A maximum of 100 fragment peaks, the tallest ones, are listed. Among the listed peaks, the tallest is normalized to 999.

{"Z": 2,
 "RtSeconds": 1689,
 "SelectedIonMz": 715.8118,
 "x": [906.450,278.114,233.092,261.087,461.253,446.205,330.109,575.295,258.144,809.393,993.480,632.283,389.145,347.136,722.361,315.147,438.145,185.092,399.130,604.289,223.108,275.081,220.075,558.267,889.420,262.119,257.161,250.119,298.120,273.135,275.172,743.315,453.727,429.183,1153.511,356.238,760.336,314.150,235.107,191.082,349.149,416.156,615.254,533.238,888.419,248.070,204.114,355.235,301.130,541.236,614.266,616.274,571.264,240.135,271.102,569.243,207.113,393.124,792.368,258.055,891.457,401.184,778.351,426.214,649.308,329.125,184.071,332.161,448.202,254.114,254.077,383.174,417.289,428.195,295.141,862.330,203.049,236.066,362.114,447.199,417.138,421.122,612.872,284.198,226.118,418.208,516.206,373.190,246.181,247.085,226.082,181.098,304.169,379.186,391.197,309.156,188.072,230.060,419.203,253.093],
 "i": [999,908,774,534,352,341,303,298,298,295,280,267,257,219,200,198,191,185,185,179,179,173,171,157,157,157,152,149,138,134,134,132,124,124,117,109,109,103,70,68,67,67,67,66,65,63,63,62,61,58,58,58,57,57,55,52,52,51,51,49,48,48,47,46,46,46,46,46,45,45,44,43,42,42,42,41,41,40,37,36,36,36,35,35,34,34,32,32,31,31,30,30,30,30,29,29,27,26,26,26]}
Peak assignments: {"y(2) +QK": 275.172, "y(3) +W": 461.253, "y(4) +N": 575.295, "y(5) +F": 722.361, "y(6) +S": 809.393, "y(7) +P": 906.450, "y(7)^2": 453.727, "y(8) +S": 993.480, "y(9) +C[Carbamidomethyl]": 1153.511, "b(2) +YN": 278.114, "b(3) +C[Carbamidomethyl]": 438.145, "y(2)-18": 257.161, "y(2)-17": 258.144, "y(4)-17": 558.267, "y(6)-17": 792.368, "y(7)-17": 889.420, "b(2)-17": 261.087, "b(3)-17": 421.122, "a(2)": 250.119, "internal SP": 185.092, "internal SF-28": 207.113, "internal C[Carbamidomethyl]S-28": 220.075, "internal C[Carbamidomethyl]S-18": 230.060, "internal SF": 235.107, "internal NC[Carbamidomethyl]-28": 247.085, "internal C[Carbamidomethyl]S": 248.070, "internal FN": 262.119, "internal NW-28": 273.135, "internal NC[Carbamidomethyl]": 275.081, "internal NW": 301.130, "internal PSF-18": 314.150, "internal WQ": 315.147, "internal PSF": 332.161, "internal SFN": 349.149, "internal NC[Carbamidomethyl]S": 362.114, "internal PSFN": 446.205, "internal PSFNW": 632.283}
Matches:
- YNC[Carbamidomethyl]SPSFNWQK	99%
Precursor mass error: +0.4 ppm; Bonds covered: 8 of 10; Precursor neutral mass: 1429.609 Da; Specificity: one end was not made by the enzyme; Residues the ladder does not order: Y1-N2, Q10-K11

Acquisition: The proteins underwent trypsin digestion. Instrument = Q Exactive; fragmentation = HCD.